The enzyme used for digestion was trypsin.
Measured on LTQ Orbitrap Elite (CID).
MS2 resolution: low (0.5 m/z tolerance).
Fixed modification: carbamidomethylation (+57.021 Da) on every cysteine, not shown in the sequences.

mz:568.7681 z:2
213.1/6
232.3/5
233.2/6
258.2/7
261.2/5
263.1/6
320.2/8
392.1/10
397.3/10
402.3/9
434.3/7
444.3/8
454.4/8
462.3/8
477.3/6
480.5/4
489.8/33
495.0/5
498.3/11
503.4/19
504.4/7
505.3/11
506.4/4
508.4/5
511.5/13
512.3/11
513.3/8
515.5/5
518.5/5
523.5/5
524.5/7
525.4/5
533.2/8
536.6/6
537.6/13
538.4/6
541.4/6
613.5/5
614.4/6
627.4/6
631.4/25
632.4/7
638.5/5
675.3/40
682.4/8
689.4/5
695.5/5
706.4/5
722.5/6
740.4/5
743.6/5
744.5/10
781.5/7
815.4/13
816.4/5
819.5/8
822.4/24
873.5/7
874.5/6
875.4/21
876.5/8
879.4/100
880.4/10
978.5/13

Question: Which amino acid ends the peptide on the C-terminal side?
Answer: Lysine, K.

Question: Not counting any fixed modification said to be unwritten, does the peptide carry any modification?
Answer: None to report.

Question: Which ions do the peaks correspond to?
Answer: 258.2 -> b(3), 397.3 -> y(3), 434.3 -> a(5), 444.3 -> b(5)-H2O, 462.3 -> b(5), 489.8 -> y(8)^2+, 512.3 -> y(4), 675.3 -> y(5), 740.4 -> b(7), 822.4 -> y(6), 875.4 -> a(8), 879.4 -> y(7), 880.4 -> y(7) isotope, 978.5 -> y(8)

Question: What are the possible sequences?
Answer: TGVGFYDYSK
P(correct): 99%